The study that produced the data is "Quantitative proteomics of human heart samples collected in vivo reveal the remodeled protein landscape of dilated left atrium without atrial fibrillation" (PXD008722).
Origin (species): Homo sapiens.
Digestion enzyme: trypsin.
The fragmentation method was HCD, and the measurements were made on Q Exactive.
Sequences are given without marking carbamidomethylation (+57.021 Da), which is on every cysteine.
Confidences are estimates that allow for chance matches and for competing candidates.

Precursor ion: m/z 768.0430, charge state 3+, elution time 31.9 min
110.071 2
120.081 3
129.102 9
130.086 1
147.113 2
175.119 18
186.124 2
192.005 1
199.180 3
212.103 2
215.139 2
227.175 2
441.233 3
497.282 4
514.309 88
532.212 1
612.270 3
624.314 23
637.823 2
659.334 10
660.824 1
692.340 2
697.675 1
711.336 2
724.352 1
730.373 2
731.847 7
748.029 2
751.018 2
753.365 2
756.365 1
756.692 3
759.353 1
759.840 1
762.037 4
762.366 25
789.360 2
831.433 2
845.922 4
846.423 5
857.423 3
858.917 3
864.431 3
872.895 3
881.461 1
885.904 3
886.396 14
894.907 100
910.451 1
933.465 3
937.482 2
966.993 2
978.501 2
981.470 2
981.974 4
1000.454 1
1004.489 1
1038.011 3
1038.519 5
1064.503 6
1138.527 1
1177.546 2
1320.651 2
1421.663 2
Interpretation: NPDRELRPWCFTTDPNKR 99%
Formula: C99H152N32O30S
Theoretical neutral mass: 2301.1073 Da
Bond coverage: 12 of 17
Protein match: Plasminogen (PLG, P00747)
Species: Homo sapiens
Precursor neutral mass: 2301.107 Da
Peak assignments: b_14++ 894.907; y_4 514.309; precursor-NH3+++ 762.366; y_1 175.119; b_14-NH3++ 886.396; y_15+++ 659.334; b_17++ 1064.503; y_13++ 13C 846.423; precursor-H2O+++ 762.037; y_4-NH3 497.282; y_13++ 845.922; b_14-H2O++ 885.904; b_7-NH3 864.431; immonium F 120.081; b_5 612.270; b_7++ 441.233; y_7 831.433; b_8 978.501; y_6 730.373; y_11++ 711.336; y_11 1421.663; b_2 212.103; y_9 1138.527; b_7 881.461; b_16++ 1000.454; y_14++ 910.451; y_16+++ 697.675